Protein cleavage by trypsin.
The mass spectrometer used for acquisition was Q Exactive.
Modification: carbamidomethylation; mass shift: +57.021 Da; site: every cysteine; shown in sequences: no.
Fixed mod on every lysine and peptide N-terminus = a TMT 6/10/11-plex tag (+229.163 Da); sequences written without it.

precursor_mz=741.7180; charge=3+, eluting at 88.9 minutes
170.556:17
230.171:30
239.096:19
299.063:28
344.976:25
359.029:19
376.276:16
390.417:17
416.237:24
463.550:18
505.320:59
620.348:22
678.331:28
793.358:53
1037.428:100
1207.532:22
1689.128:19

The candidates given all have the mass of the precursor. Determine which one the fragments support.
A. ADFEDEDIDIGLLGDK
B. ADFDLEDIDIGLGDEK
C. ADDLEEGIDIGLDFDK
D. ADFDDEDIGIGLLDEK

The peptide is ADFDDEDIGIGLLDEK (D). Matched b and y fragment ions: 2 for A, 5 for B, 2 for C and 8 for D.

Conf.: 99%
Ions assigned: [(230.17, "cleaved tag"), (376.28, "y1+"), (416.24, "b2+"), (505.32, "y2+"), (620.35, "y3+"), (678.33, "b4+"), (793.36, "b5+"), (1037.43, "b7+"), (1207.53, "b9+")]